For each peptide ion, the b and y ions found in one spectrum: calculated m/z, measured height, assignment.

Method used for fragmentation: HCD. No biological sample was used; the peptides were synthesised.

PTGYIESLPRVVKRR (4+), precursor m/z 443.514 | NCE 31
175.119 [32] (y1)
199.108 [14] (b2)
256.129 [3] (b3)
370.912 [14] (y9+++)
413.926 [5] (y10+++)
419.193 [5] (b4)
451.621 [26] (y11+++)
455.806 [17] (y7++)
459.315 [1] (y3)
505.975 [20] (y12+++)
512.349 [6] (y8++)
524.983 [44] (y13+++)
532.277 [2] (b5)
532.979 [1] (b14+++)
555.865 [47] (y9++)
558.665 [46] (y14+++)
620.386 [100] (y10++)
676.928 [72] (y11++)
758.460 [16] (y12++)
786.970 [14] (y13++)

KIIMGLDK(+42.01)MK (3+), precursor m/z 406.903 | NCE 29
147.113 [14] (y1)
242.186 [4] (b2)
278.153 [25] (y2)
282.147 [3] (y4++)
338.689 [4] (y5++)
355.270 [30] (b3)
448.259 [28] (y3)
486.311 [5] (b4)
543.332 [46] (b5)
563.286 [100] (y4)
656.416 [4] (b6)
676.370 [9] (y5)
733.391 [28] (y6)

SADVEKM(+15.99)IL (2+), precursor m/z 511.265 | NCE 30
132.102 [96] (y1)
159.076 [100] (b2)
245.186 [18] (y2)
274.103 [83] (b3)
373.172 [12] (b4)
374.717 [10] (y6++)
389.176 [23] (b7++)
392.221 [16] (y3)
445.718 [5] (b8++)
502.214 [21] (b5)
520.316 [29] (y4)
630.309 [37] (b6)
649.359 [44] (y5)
748.427 [24] (y6)
777.345 [80] (b7)
863.454 [59] (y7)
890.429 [47] (b8)

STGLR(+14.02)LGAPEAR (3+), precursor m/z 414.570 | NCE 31
175.119 [6] (y1)
189.087 [7] (b2)
236.629 [13] (y4++)
246.156 [28] (y2)
375.199 [5] (y3)
442.259 [3] (y8++)
472.251 [16] (y4)
498.801 [7] (y9++)
527.312 [100] (y10++)
543.289 [2] (y5)
577.836 [20] (y11++)
600.310 [8] (y6)
699.415 [2] (b7)
713.394 [8] (y7)
770.452 [2] (b8)

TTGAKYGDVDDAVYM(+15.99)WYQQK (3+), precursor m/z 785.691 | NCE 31
147.113 [27] (y1)
203.103 [51] (b2)
260.124 [4] (b3)
275.171 [27] (y2)
331.161 [10] (b4)
403.230 [35] (y3)
447.222 [4] (b9++)
450.208 [8] (y6++)
459.256 [9] (b5)
504.735 [6] (b10++)
531.739 [26] (y7++)
562.249 [61] (b11++)
566.293 [65] (y4)
597.767 [25] (b12++)
622.320 [18] (b6)
647.302 [6] (b13++)
679.341 [6] (b7)
752.373 [91] (y5)
794.368 [26] (b8)
893.436 [15] (b9)
899.408 [52] (y6)
1008.463 [14] (b10)
1062.471 [100] (y7)
1076.986 [3] (y18++)
1123.490 [32] (b11)
1161.540 [14] (y8)
1194.527 [58] (b12)
1232.577 [4] (y9)
1293.596 [26] (b13)
1347.604 [2] (y10)
1456.659 [3] (b14)
1462.631 [2] (y11)
1603.694 [3] (b15)

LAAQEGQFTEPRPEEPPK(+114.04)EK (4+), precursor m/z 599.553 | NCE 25
185.128 [32] (b2)
256.166 [9] (b3)
356.703 [24] (y5++)
384.224 [10] (b4)
440.902 [3] (y10+++)
513.267 [13] (b5)
517.599 [2] (y12+++)
518.293 [1] (y3)
566.621 [8] (y13+++)
570.288 [6] (b6)
609.307 [10] (y14+++)
615.346 [12] (y4)
628.315 [3] (y15+++)
660.849 [100] (y10++)
671.329 [7] (y16+++)
698.347 [27] (b7)
712.399 [13] (y5)
714.015 [11] (y17+++)
725.370 [31] (y11++)
737.694 [19] (y18+++)
761.373 [29] (y19+++)
775.894 [74] (y12++)
777.881 [3] (b14++)
842.402 [14] (b15++)
845.415 [9] (b8)
849.428 [54] (y13++)
913.458 [5] (y14++)
941.968 [9] (y15++)
946.463 [3] (b9)
1006.490 [12] (y16++)
1075.505 [2] (b10)